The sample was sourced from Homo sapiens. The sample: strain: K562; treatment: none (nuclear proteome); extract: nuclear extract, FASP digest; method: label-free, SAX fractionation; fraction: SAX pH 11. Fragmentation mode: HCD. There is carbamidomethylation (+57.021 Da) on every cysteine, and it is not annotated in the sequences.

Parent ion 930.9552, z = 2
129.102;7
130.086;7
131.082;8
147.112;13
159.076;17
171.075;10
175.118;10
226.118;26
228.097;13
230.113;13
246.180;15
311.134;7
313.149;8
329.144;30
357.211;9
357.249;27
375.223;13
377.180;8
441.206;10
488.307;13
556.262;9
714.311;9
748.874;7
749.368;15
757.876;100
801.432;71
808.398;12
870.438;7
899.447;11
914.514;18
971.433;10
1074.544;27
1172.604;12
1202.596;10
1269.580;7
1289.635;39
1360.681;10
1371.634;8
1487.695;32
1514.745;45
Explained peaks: 147.112: y_1 +K, 246.180: y_2 +V, 375.223: y_3 +E, 488.307: y_4 +I, 801.432: y_7 +PSE, 914.514: y_8 +L, 1074.544: y_9 +C, 1202.596: y_10 +Q, 1289.635: y_11 +S, 1514.745: y_13 +PQ, 757.876: y_13 2+, 808.398: y_14 2+ +T, 159.076: b_2 +SA, 129.102: y_1-H2O, 130.086: y_1-NH3, 357.211: y_3-H2O, 748.874: y_13-H2O 2+, 749.368: y_13-NH3 2+, 228.097: b_3-H2O, 329.144: b_4-H2O, 131.082: a_2, 226.118: PQ internal, 313.149: PQS internal, 441.206: PQSQ internal, 556.262: PSEIE internal
Rank 1: SASTPQSQCLPSEIEVK
Assignment confidence: 99%
Modifications: only the fixed ones | Theoretical neutral mass: 1859.8935 Da | Error: +1.3 ppm | Explained intensity: 75% | Protein match: Anaphase-promoting complex subunit 7 (ANAPC7, Q9UJX3) | Protein positions: 89-105